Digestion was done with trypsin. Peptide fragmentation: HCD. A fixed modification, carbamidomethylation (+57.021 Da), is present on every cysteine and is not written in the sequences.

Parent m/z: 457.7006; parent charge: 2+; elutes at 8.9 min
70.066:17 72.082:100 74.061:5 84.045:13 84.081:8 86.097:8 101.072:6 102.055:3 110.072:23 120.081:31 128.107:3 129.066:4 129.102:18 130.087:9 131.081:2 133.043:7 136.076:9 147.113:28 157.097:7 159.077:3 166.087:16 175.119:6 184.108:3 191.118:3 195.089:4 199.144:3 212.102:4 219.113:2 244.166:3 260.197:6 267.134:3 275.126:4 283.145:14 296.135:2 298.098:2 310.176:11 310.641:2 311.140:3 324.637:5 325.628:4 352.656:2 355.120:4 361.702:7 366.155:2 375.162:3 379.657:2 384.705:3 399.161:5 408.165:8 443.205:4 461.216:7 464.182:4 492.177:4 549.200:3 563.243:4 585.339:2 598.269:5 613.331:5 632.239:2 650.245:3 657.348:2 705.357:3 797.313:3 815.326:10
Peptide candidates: {"VGCHHGTF": 0.99}
Elemental formula: C39H55N13O11S
Theoretical neutral mass: 913.3865 Da
Precursor error: +0.2 ppm
Cleavage: one end was not made by the enzyme
Ions assigned: 166.09: y1 +F, 267.13: y2 +T, 461.22: y4 +HG, 598.27: y5 +H, 379.66: y6(2+) +C, 815.33: y7 +G, 408.17: y7(2+), 157.10: b2 +VG, 324.64: b6(2+), 375.16: b7(2+) +T, 443.21: y4-H2O, 797.31: y7-H2O, 399.16: y7-H2O(2+), 366.16: b7-H2O(2+), 129.10: a2, 131.08: int. GT-CO, 159.08: int. GT, 195.09: int. HG, 275.13: int. HH, 296.14: int. HGT, 298.10: int. CH, 355.12: int. GCH, 492.18: int. GCHH, 72.08: V immonium, 74.06: T immonium, 110.07: H immonium, 120.08: F immonium, 133.04: C(cam) immonium